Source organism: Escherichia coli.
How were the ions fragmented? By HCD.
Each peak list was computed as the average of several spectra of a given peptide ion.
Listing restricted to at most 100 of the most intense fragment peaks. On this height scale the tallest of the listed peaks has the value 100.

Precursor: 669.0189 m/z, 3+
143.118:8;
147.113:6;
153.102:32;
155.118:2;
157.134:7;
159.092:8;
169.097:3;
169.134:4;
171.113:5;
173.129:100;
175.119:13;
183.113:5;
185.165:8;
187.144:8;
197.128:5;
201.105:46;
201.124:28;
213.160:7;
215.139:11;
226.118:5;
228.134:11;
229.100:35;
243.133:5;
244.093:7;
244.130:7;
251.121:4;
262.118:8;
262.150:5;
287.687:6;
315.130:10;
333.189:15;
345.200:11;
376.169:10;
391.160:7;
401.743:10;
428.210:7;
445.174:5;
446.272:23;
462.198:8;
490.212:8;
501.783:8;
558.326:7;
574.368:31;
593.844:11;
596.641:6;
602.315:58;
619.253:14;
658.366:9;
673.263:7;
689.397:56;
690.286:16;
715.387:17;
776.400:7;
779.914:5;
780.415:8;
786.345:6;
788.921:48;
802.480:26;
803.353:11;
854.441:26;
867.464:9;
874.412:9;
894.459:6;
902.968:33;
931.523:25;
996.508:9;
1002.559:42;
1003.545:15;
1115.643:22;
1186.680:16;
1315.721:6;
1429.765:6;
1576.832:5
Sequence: TVPMFNEALAELN[Deamidated]KIASR, very high, 99%
Calculated monoisotopic mass: 2004.0350 Da
Source protein: Small ribosomal subunit protein uS2 (rpsB, P0A7V0)
Location: 46-63
Protein's organism: Escherichia coli
Order not fixed by the main ion series: T1-V2
Annotation:
175.119,y(1)
262.150,y(2)
333.189,y(3)
446.272,y(4)
574.368,y(5)
287.687,y(5)++
689.397,y(6)
345.200,y(6)++
802.480,y(7)
401.743,y(7)++
931.523,y(8)
1002.559,y(9)
501.783,y(9)++
1115.643,y(10)
558.326,y(10)++
1186.680,y(11)
593.844,y(11)++
1315.721,y(12)
658.366,y(12)++
1429.765,y(13)
715.387,y(13)++
1576.832,y(14)
788.921,y(14)++
854.441,y(15)++
902.968,y(16)++
602.315,y(16)+++
201.124,b(2)
779.914,y(14)-H2O++
894.459,y(16)-NH3++
183.113,b(2)-H2O
173.129,a(2)
169.134,int(VP-CO)
197.128,int(VP)
201.105,int(PM-CO)
215.139,int(EL-CO)
229.100,int(PM)
243.133,int(EL)
244.093,int(NE)
244.130,int(N[Deamidated]K)
262.118,int(FN)
315.130,int(NEA)
376.169,int(PMF)
391.160,int(FNE)
428.210,int(NEAL)
462.198,int(FNEA)
490.212,int(PMFN)
619.253,int(PMFNE)
690.286,int(PMFNEA)
780.415,y(14)-H2O++ 13C